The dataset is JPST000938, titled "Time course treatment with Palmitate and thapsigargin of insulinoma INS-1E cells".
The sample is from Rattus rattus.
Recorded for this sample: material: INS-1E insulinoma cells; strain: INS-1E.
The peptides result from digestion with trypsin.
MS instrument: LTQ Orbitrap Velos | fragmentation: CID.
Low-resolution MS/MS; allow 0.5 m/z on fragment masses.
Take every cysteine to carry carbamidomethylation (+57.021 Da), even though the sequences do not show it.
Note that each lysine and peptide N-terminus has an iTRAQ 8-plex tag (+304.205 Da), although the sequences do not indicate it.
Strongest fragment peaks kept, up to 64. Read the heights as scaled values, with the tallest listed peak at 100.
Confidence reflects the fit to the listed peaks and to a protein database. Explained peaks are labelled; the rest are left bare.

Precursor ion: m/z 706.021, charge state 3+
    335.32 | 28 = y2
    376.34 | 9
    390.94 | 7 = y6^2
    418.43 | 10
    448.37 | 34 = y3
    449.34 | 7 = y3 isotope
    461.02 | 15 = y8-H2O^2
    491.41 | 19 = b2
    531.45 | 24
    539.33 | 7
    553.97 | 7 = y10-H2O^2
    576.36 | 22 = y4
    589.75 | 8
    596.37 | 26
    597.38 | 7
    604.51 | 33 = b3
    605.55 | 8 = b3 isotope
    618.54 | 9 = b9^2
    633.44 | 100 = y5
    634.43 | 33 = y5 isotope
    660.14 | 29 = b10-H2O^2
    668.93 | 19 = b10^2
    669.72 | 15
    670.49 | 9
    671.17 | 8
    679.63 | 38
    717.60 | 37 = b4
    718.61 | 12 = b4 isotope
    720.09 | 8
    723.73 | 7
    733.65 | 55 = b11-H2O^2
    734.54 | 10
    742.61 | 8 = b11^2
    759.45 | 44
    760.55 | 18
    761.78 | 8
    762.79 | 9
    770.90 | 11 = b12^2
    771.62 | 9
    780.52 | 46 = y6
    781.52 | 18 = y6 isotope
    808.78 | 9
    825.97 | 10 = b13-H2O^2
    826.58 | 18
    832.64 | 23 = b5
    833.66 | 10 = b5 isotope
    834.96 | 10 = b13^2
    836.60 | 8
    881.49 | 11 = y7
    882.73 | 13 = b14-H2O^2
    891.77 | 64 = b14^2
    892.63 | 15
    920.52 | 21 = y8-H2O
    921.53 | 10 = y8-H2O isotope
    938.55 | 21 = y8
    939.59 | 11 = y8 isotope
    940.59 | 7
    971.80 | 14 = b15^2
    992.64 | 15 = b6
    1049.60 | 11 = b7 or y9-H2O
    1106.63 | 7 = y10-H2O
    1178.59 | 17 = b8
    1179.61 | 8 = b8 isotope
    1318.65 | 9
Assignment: SVLLDCGEGTFGQLCR
Posterior probability: 0.99
Elemental formula: C82[13C]7H146N25[15N]O29S2
Calculated monoisotopic mass: 2115.0396 Da
Protein: Zinc phosphodiesterase ELAC protein 2 (Elac2, Q8CGS5)
Protein positions: 510-525
Observed mass: 2115.041 Da
Order not fixed by the main ion series: S1-V2, G7-E8